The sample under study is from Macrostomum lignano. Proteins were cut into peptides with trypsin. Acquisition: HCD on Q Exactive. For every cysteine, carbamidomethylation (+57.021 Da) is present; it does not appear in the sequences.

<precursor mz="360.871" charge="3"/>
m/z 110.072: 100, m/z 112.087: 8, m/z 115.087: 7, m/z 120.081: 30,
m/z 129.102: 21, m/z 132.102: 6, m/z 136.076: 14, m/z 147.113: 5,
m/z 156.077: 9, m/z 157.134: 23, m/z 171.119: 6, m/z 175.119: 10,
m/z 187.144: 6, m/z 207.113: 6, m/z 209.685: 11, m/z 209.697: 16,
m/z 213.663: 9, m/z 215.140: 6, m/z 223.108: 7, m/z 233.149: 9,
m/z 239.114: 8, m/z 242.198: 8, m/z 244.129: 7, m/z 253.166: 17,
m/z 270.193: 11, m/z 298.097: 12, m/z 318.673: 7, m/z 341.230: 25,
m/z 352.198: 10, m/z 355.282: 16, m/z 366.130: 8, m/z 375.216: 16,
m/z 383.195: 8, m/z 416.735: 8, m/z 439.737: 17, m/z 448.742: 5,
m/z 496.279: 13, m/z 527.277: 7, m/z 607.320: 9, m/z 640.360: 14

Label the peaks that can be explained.
110.072 = H immonium; 112.087 = R-NH3 immonium; 132.102 = y(1); 157.134 = a(2); 171.119 = b(3)++; 215.140 = y(2)-H2O; 233.149 = y(2); 239.114 = HT internal; 242.198 = LR-CO internal; 270.193 = LR internal; 298.097 = CH internal; 341.230 = b(3); 352.198 = y(3)-H2O; 439.737 = y(7)-H2O++; 448.742 = y(7)++; 496.279 = y(8)-H2O++; 527.277 = RIPC internal

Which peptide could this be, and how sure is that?
1. ALRIPCHTI, probability 0.95

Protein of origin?
Heat shock protein 60 (A0A1I8JF38), residues 474 to 482 (other genes whose proteins hold it: 3).